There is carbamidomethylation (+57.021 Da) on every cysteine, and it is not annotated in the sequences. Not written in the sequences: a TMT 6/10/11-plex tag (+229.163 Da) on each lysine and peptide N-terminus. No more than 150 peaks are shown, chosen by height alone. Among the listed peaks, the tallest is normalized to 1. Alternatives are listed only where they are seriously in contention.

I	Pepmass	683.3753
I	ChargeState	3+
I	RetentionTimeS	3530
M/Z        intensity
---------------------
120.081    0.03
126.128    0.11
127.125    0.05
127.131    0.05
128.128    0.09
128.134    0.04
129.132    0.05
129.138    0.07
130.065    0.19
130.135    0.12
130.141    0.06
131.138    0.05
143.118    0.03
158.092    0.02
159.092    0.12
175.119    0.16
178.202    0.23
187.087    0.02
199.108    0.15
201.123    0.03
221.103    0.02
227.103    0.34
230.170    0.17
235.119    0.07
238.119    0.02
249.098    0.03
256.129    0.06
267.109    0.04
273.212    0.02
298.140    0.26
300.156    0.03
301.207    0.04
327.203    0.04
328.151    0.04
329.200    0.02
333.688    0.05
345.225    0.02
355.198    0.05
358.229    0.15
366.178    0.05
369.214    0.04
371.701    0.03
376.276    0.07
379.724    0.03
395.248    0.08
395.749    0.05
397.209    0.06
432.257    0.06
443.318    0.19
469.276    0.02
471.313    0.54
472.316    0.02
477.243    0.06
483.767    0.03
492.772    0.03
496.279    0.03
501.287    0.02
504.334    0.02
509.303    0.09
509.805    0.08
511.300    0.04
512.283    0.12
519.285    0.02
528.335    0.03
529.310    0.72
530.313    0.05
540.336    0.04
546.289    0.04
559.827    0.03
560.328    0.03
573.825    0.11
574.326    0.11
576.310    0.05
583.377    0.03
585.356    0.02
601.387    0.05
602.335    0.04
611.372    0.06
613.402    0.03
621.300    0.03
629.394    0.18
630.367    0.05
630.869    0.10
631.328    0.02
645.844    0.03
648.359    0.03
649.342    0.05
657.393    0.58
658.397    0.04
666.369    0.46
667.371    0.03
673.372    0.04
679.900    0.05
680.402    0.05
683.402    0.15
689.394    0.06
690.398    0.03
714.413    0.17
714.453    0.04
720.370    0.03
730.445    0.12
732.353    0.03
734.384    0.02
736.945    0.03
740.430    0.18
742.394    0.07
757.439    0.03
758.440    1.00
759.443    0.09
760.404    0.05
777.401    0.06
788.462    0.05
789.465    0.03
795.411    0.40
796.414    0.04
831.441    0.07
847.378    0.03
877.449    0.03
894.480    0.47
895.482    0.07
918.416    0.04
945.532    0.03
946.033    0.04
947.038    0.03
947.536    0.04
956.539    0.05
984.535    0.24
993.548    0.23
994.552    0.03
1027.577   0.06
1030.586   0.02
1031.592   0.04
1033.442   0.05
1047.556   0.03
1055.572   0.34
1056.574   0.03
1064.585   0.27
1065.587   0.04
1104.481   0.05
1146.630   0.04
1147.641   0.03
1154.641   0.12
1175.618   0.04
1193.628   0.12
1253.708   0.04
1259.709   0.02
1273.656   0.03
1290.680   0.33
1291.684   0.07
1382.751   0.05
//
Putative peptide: AGLWTPEAVVEHPSAVR
Reliability: 0.99
Mods: only the fixed ones | Elemental formula: C90[13C]4H147N24[15N]O26 | Intensity explained: 74% | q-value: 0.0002 | Source protein: S-methylmethionine--homocysteine S-methyltransferase BHMT2 (Bhmt2, Q91WS4) | Position in protein: 41-57
What each peak is: 175.119 is y1 +R; 345.225 is y3 +AV; 432.257 is y4 +S; 529.310 is y5 +P; 666.369 is y6 +H; 333.688 is y6++; 795.411 is y7 +E; 894.480 is y8 +V; 993.548 is y9 +V; 1064.585 is y10 +A; 1193.628 is y11 +E; 1290.680 is y12 +P; 645.844 is y12++; 301.207 is b1 +A; 358.229 is b2 +G; 471.313 is b3 +L; 657.393 is b4 +W; 758.440 is b5 +T; 984.535 is b7 +PE; 1055.572 is b8 +A; 1154.641 is b9 +V; 1253.708 is b10 +V; 1382.751 is b11 +E; 760.404 is b12++ +H; 158.092 is y1-NH3; 511.300 is y5-H2O; 512.283 is y5-NH3; 648.359 is y6-H2O; 649.342 is y6-NH3; 777.401 is y7-H2O; 877.449 is y8-NH3; 1047.556 is y10-NH3; 1175.618 is y11-H2O; 1273.656 is y12-NH3; 740.430 is b5-H2O; 273.212 is a1; 443.318 is a3; 629.394 is a4; 730.445 is a5; 956.539 is a7; 1027.577 is a8; 199.108 is internal TP; 227.103 is internal PE; 235.119 is internal HP; 238.119 is internal PSA-H2O; 249.098 is internal EH-H2O; 256.129 is internal PSA; 267.109 is internal EH; 298.140 is internal PEA; 300.156 is internal EAV; 328.151 is internal TPE; 355.198 is internal PSAV; 366.178 is internal VEH; 397.209 is internal PEAV; 496.279 is internal PEAVV; 159.092 is imm(W); 230.170 is tag ion; 126.128 is reporter ion; 127.125 is reporter ion; 127.131 is reporter ion; 128.128 is reporter ion; 128.134 is reporter ion; 129.132 is reporter ion; 129.138 is reporter ion; 130.135 is reporter ion; 130.141 is reporter ion; 131.138 is reporter ion; 472.316 is b3 13C; 530.313 is y5 13C; 658.397 is b4 13C; 667.371 is y6 13C; 759.443 is b5 13C; 796.414 is y7 13C; 895.482 is y8 13C; 994.552 is y9 13C; 1056.574 is b8 13C; 1065.587 is y10 13C; 1291.684 is y12 13C
Looks chimeric with: KSDIDEIVLVGGSTR [z=3] - 477.243 is y5; 576.310 is y6; 689.394 is y7; 788.462 is y8; 1030.586 is y10

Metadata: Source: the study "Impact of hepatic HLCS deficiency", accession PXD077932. Sample from Mus musculus. Recorded for this sample: run type: fraction series; material: liver; genotype: Hlcs floxed; time: 24 h fasted; tmt mix: eGFP-injected control and iCre-injected Hlcs liver knockout; fraction: 4. Digestion enzyme: trypsin. Fragmentation: HCD; instrument: Orbitrap Fusion Lumos.